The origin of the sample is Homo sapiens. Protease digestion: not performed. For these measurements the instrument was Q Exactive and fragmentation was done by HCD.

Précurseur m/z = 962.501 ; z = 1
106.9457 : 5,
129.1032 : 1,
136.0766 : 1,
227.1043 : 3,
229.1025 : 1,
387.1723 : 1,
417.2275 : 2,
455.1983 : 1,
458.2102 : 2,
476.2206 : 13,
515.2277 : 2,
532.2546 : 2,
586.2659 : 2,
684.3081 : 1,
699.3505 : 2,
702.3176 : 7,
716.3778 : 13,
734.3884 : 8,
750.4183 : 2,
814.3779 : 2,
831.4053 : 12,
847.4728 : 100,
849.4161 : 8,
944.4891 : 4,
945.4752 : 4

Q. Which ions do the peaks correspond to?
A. y(6) at 750.4183 | y(7) at 847.4728 | b(4) at 532.2546 | b(6) at 716.3778 | b(7) at 831.4053 | b(4)-NH3 at 515.2277 | b(5)-NH3 at 586.2659 | b(6)-NH3 at 699.3505 | b(7)-NH3 at 814.3779 | p-H2O at 944.4891 | p-NH3 at 945.4752 | internal-PYR at 417.2275 | imm Y at 136.0766

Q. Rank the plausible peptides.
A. DPYRALDI, 99%

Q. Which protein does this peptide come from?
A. AP-3 complex subunit delta-1 (AP3D1, O14617), residues 797 to 804.

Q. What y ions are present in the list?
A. y6 and y7.